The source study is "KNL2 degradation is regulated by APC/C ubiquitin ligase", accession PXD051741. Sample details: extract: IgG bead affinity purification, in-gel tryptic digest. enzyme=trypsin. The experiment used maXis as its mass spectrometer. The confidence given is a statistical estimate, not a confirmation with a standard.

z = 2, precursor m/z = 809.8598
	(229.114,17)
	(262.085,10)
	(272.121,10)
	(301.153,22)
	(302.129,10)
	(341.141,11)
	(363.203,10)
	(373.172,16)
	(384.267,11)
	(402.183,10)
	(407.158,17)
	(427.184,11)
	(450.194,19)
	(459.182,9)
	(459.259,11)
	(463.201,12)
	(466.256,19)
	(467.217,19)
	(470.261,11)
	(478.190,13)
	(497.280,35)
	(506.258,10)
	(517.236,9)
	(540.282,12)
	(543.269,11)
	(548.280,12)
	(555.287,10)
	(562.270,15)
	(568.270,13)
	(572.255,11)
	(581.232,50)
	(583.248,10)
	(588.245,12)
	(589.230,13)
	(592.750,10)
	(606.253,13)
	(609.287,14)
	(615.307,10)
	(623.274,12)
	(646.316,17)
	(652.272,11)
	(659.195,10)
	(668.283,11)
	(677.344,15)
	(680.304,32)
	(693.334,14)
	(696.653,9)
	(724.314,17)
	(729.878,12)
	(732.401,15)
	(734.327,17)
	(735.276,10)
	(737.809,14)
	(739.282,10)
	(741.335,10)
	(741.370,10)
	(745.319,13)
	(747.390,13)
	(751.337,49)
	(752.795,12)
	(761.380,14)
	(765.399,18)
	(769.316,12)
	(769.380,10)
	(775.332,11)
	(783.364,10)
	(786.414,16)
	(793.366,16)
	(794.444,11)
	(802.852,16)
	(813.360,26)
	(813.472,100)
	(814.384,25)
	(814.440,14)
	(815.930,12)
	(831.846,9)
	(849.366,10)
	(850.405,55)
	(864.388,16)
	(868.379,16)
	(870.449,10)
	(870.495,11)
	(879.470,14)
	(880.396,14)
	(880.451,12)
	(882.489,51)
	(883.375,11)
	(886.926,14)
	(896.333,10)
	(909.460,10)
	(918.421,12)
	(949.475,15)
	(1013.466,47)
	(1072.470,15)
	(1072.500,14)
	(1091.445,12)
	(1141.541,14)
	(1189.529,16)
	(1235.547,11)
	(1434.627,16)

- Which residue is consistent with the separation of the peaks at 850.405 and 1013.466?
  The residue mass of tyrosine (Y) is 163.063, which matches the gap of 163.061.

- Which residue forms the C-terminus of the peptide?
  R, arginine.

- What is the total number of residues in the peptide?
  A total of 15 residues.

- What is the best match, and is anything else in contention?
  FGSDAQYVAVGSM(ox)DR
Estimated confidence: 99%

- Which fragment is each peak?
  850.405 is y8, 581.232 is y5, 751.337 is y7, 1013.466 is y9, 680.304 is y6, 450.194 is a5, 407.158 is b4, 868.379 is b8, 562.270 is y10-18^2, 949.475 is y9-64, 1141.541 is y10, 589.230 is b6-17, 478.190 is b5, 606.253 is b6, 769.316 is b7, 588.245 is b6-18, 517.236 is y5-64

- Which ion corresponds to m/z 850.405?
  At m/z 850.405 the ion is y8, which denotes the last 8 residues (VAVGSMDR), charge 1+.

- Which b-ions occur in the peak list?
  b4, b5, b6, b7 and b8.

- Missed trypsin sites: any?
  None.